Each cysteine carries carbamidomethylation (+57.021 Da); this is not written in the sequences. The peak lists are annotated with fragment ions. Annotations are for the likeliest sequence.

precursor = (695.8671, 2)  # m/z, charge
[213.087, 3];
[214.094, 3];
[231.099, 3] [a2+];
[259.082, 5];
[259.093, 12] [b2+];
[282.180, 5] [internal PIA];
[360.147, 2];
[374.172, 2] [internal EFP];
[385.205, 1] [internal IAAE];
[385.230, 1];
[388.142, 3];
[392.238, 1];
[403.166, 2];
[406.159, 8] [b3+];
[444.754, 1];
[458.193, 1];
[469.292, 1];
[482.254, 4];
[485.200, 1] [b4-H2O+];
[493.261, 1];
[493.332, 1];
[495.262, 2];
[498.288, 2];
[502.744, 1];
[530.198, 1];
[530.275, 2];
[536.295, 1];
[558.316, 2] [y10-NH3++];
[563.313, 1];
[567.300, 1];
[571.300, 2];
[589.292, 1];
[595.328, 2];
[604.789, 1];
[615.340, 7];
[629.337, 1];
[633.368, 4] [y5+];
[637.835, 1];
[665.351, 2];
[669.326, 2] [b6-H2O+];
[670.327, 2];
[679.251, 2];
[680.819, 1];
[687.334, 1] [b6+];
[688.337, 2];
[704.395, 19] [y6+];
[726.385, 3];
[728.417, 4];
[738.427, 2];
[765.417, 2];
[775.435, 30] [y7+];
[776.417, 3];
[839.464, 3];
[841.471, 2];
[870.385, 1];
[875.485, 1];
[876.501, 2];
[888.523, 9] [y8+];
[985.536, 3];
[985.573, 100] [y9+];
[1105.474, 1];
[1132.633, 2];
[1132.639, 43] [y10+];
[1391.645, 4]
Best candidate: EEFPIAAEIMLK
How sure: secure
Modifications: none; Elemental formula: C64H103N13O19S; Error: -1.3 ppm; Cleavages seen: 6 of 11; Protein's organism: Akkermansia muciniphila

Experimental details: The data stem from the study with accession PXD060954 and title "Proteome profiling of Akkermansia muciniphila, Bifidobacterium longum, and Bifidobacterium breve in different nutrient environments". The sample was sourced from Akkermansia muciniphila ATCC BAA-835. Proteins were proteolysed with trypsin. The instrument used was timsTOF Pro.